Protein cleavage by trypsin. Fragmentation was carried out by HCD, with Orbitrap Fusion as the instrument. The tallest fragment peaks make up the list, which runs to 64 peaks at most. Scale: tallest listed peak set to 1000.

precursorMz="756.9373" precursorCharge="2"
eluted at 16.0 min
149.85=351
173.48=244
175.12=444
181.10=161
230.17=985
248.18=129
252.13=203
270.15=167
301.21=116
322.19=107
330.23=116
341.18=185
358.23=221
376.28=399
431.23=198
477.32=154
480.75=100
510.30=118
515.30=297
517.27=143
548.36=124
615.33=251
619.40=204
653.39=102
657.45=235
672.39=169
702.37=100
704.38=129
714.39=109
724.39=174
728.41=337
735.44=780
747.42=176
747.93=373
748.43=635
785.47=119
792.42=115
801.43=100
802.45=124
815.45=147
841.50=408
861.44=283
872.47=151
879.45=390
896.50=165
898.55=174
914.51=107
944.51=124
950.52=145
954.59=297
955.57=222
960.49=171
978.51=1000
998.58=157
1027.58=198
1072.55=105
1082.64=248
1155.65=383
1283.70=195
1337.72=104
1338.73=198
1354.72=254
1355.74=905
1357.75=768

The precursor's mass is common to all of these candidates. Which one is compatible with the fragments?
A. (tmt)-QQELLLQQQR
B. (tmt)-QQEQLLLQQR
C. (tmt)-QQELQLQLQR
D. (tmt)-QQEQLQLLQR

A; (tmt)-QQELLLQQQR.

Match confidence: very strong
Explained peaks: 175.12 is y1, 230.17 is cleaved tag, 330.23 is a1, 358.23 is b1, 615.33 is b3, 672.39 is y5, 728.41 is b4, 747.93 is parent-H2O++, 748.43 is parent-NH3++, 785.47 is y6, 841.50 is b5, 898.55 is y7, 954.59 is b6, 1027.58 is y8, 1082.64 is b7, 1155.65 is y9